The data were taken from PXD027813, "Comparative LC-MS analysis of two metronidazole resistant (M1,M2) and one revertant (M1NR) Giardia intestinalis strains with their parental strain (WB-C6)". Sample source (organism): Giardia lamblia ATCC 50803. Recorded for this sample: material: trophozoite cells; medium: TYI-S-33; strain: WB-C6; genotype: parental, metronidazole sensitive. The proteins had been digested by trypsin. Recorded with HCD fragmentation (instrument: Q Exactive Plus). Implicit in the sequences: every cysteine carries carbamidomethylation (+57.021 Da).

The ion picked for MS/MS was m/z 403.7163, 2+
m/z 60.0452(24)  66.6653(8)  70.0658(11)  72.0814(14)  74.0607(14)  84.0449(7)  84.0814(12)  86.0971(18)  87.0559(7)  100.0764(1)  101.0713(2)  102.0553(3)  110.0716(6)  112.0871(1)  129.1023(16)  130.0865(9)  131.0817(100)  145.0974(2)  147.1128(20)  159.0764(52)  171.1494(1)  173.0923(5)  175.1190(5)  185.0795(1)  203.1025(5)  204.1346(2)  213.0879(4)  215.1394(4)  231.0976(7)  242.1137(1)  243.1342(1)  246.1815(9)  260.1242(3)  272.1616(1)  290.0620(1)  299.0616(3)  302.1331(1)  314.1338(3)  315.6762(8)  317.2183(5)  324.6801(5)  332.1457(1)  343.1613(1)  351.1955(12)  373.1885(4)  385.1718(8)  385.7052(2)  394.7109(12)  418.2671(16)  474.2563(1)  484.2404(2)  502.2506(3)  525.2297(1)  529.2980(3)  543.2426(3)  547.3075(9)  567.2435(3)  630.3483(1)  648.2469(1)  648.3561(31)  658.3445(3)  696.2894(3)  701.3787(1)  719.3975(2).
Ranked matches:
1) SATETAVK - firm
Elemental formula: C33H59N9O14 | Explained intensity: 80% | Bonds covered: 7 of 7 | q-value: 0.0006 | Neutral mass: 805.418 Da
Fragment matches:
60.0452: a1
72.0814: imm V
74.0607: imm T
84.0449: imm E-18
84.0814: imm K-17
102.0553: imm E
129.1023: y1-18
130.0865: y1-17
131.0817: a2
145.0974: AT-28 internal
147.1128: y1
159.0764: b2
173.0923: AT internal
203.1025: TE-28 internal
213.0879: TE-18 internal
231.0976: TE internal
242.1137: b3-18
246.1815: y2
260.1242: b3
272.1616: TAV internal
302.1331: ATE internal
314.1338: TET-18 internal
315.6762: y6-18^2+
317.2183: y3
324.6801: y6^2+
332.1457: TET internal
351.1955: y7-18^2+
394.7109: precursor-18^2+
418.2671: y4
529.2980: y5-18
543.2426: b6-18
547.3075: y5
630.3483: y6-18
648.3561: y6
701.3787: y7-18
719.3975: y7